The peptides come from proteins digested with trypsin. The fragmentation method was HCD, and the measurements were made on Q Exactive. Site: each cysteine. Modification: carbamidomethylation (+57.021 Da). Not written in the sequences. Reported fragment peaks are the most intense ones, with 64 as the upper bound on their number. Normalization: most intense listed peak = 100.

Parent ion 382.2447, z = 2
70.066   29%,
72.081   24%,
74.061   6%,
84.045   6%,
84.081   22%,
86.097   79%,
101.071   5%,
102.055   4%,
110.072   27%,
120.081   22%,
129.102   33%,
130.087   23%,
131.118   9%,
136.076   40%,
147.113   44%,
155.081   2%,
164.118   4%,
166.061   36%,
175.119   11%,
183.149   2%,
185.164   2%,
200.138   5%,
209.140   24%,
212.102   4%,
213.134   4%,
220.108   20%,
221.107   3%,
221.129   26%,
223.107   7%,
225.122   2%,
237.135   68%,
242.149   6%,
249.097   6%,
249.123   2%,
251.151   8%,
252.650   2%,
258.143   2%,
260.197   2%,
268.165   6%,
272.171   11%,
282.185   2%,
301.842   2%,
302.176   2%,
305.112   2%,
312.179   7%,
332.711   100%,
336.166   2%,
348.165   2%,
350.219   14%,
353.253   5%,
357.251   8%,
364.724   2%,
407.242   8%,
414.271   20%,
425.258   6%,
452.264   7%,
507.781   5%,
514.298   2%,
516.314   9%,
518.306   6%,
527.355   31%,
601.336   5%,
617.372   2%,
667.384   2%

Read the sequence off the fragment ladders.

With m/z 382.2447 and charge 2+, the precursor has a neutral mass of 762.475 Da.

y series, C-terminal residue first, counted from water plus a proton (19.018):
y1 147.113: +128.095 = K
y2 260.197: +113.084 = L/I
y3 357.251: +97.054 = P
y4 414.271: +57.020 = G
y5 527.355: +113.084 = L/I
Subtracting the last y ion from MH+: 236.13 = a gap, perhaps H + V

b series, N-terminal residue first, counted from a proton (1.007):
b2 237.135: +236.128 = a gap, perhaps H + V
b3 350.219: +113.084 = L/I
b4 407.242: +57.023 = G
b6 617.372: +210.130 = a gap, perhaps L/I + P
Subtracting water and the last b ion from MH+: 128.10 = K

From these steps alone: (236.128 Da)LGPLK. L = Leu or Ile.

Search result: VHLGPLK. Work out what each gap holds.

- VH: calculated 236.127, observed 236.128
Peptide mass: 762.475 Da (calculated).

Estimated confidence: 0.99
Interpreted peaks: imm(P) 70.066; imm(V) 72.081; imm(K-NH3) 84.081; imm(L/I) 86.097; imm(H) 110.072; y1-H2O 129.102; y1-NH3 130.087; y1 147.113; int. GP 155.081; a2 209.140; b2 237.135; int. HL 251.151; b5++ 252.650; y2 260.197; int. LGP 268.165; y6++ 332.711; b3 350.219; y3 357.251; b4 407.242; y4 414.271; y5 527.355; b6 617.372